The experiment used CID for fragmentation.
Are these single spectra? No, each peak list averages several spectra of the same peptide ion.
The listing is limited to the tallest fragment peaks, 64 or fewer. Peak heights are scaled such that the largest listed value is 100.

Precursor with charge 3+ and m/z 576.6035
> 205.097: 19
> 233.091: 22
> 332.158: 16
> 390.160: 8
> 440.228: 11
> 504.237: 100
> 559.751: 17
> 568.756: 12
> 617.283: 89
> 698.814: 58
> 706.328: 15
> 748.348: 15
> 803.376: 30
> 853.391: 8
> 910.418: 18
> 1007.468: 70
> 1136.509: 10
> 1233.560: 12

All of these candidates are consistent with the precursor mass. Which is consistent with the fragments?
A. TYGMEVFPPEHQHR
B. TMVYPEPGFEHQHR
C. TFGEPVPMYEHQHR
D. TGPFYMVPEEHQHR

(B)
The b and y ion matches total 3 for A, 14 for B, 2 for C and 2 for D.

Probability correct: 0.99
Annotated peaks: 205.097 -> a(2)+, 233.091 -> b(2)+, 332.158 -> b(3)+, 390.160 -> internal-YPE, 440.228 -> y(3)+, 504.237 -> y(8)++, 559.751 -> y(9)-H2O++, 568.756 -> y(9)++, 617.283 -> y(10)++, 698.814 -> y(11)++, 706.328 -> y(5)+, 748.348 -> y(12)++, 853.391 -> y(6)+, 910.418 -> y(7)+, 1007.468 -> y(8)+, 1136.509 -> y(9)+, 1233.560 -> y(10)+